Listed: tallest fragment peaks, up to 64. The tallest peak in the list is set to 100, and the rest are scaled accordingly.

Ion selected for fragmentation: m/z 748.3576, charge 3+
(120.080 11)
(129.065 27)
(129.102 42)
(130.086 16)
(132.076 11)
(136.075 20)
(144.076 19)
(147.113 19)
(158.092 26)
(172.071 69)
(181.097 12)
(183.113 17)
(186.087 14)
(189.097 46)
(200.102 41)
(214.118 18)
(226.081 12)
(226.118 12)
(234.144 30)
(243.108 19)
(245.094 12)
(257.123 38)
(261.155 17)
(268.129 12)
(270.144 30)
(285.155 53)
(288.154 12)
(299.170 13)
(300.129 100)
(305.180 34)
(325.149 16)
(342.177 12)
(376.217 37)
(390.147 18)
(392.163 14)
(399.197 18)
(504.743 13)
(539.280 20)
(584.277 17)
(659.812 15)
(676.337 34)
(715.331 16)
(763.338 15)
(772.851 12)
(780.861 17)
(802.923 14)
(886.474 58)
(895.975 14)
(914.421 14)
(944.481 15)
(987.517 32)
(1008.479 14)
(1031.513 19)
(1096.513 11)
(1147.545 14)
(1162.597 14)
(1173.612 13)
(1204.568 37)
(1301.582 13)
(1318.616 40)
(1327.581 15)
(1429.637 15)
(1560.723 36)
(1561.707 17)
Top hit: (carb)-GAQVNAVNQNGC(cam)TPLHYAASK
P(correct): 99%
Close rivals: -
Molecular formula: C93H147N31O32S | Calculated monoisotopic mass: 2242.0549 Da | Backbone bonds with an ion: 16 of 20
Assigned peaks:
(120.080 11) <none>
(129.065 27) <none>
(129.102 42) <y1-H2O>
(130.086 16) <y1-NH3>
(132.076 11) <none>
(136.075 20) <immonium Y>
(144.076 19) <a2>
(147.113 19) <y1>
(158.092 26) <internal NA-CO>
(172.071 69) <b2>
(181.097 12) <none>
(183.113 17) <none>
(186.087 14) <internal NA>
(189.097 46) <none>
(200.102 41) <internal AQ>
(214.118 18) <internal VN>
(226.081 12) <none>
(226.118 12) <none>
(234.144 30) <y2>
(243.108 19) <internal NQ>
(245.094 12) <none>
(257.123 38) <none>
(261.155 17) <none>
(268.129 12) <none>
(270.144 30) <y5(2+)>
(285.155 53) <internal VNA>
(288.154 12) <y3-NH3>
(299.170 13) <internal AQV>
(300.129 100) <b3>
(305.180 34) <y3>
(325.149 16) <none>
(342.177 12) <internal QVN>
(376.217 37) <y4>
(390.147 18) <none>
(392.163 14) <none>
(399.197 18) <b4>
(504.743 13) <none>
(539.280 20) <y5>
(584.277 17) <b6>
(659.812 15) <y12(2+)>
(676.337 34) <y6>
(715.331 16) <y13-NH3(2+)>
(763.338 15) <none>
(772.851 12) <none>
(780.861 17) <y14(2+)>
(802.923 14) <none>
(886.474 58) <y8>
(895.975 14) <none>
(914.421 14) <y17-NH3(2+)>
(944.481 15) <none>
(987.517 32) <y9>
(1008.479 14) <none>
(1031.513 19) <none>
(1096.513 11) <b11>
(1147.545 14) <y10>
(1162.597 14) <none>
(1173.612 13) <none>
(1204.568 37) <y11>
(1301.582 13) <y12-NH3>
(1318.616 40) <y12>
(1327.581 15) <none>
(1429.637 15) <y13-NH3>
(1560.723 36) <y14>
(1561.707 17) <none>

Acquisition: Material from Homo sapiens was analysed. Experimental condition: clinical group: histologically normal; time: fetal; material: testis; extract: basic reversed-phase peptide fractionation; method: basic reversed-phase fractionation, LTQ Orbitrap Elite; fraction: 17. Protein cleavage by trypsin. Fragmented using HCD.